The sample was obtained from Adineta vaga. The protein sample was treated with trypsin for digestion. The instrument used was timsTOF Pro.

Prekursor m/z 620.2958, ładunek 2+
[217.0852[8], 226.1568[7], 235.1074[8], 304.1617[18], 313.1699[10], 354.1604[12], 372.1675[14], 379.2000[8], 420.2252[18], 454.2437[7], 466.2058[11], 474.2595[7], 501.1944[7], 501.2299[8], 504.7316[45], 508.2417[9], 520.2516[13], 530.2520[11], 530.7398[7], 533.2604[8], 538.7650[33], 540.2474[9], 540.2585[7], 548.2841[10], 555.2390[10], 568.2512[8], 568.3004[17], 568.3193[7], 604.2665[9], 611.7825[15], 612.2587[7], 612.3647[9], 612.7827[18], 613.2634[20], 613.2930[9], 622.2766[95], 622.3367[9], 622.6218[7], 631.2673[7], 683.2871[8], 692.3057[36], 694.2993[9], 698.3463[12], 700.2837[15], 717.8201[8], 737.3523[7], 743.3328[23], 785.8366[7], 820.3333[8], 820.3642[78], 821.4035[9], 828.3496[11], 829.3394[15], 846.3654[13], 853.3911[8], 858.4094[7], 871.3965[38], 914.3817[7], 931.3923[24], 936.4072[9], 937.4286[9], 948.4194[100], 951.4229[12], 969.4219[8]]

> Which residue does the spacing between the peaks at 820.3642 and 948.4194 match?
For a gap of 128.0552, the match is glutamine (Q), with residue mass 128.0586.

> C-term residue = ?
Residue: arginine (R).

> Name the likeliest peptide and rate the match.
YKQQC(+57.02)LDER
Posterior probability: 0.99
Alternative assignments: none in contention

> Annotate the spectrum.
mz,ion
948.4194,y7
820.3642,y6
692.3057,y5
538.7650,y8^2
931.3923,y7-NH3
304.1617,y2
420.2252,b3
611.7825,prec-NH3^2
466.2058,y7-NH3^2
530.2520,y8-NH3^2
548.2841,b4
821.4035,b6